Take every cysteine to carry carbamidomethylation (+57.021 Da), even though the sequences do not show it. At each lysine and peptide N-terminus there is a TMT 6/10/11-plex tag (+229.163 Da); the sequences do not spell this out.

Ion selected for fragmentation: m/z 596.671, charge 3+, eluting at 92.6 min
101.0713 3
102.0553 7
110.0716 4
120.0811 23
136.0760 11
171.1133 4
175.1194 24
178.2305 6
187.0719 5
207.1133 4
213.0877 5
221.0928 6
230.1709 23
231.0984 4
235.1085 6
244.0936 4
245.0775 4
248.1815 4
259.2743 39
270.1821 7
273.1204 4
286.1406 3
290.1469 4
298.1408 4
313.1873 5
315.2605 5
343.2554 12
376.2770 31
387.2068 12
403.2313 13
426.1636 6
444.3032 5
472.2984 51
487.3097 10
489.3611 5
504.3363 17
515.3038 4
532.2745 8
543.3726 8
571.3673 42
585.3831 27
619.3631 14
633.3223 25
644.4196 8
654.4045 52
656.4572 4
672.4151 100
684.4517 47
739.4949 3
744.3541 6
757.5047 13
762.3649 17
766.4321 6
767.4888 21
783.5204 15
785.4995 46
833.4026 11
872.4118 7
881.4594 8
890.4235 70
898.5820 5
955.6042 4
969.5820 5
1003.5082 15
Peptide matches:
1. IELSIIGAETELDR - 99%
Modifications: only the fixed ones
Theoretical neutral mass: 1786.9879 Da
Matched intensity: 61%
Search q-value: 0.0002
Order not shown by the fragments: none
Peak assignments:
E immonium 102.0553
int. IG 171.1133
y1+ 175.1194
int. ET-H2O 213.0877
tag ion 230.1709
int. ET 231.0984
y2-NH3+ 273.1204
y2+ 290.1469
a1+ 315.2605
b1+ 343.2554
y3+ 403.2313
a2+ 444.3032
b2+ 472.2984
y4+ 532.2745
b3+ 585.3831
y5+ 633.3223
a4+ 644.4196
b4-H2O+ 654.4045
b4+ 672.4151
y6-H2O+ 744.3541
a5+ 757.5047
y6+ 762.3649
b5-H2O+ 767.4888
b5+ 785.4995
y7+ 833.4026
y8-H2O+ 872.4118
y8+ 890.4235
b6+ 898.5820
b7+ 955.6042
y9+ 1003.5082

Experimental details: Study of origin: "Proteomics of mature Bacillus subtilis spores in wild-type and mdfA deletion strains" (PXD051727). This one is from Bacillus subtilis PY79. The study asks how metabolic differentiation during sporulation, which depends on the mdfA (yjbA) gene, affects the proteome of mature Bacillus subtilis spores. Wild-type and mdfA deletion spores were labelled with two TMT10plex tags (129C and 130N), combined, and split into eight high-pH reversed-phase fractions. Sample details: strain: PY79; material: mature spores; extract: high pH reversed-phase peptide fraction; fraction: 2. The protein sample was treated with trypsin for digestion. MS instrument: Orbitrap Fusion.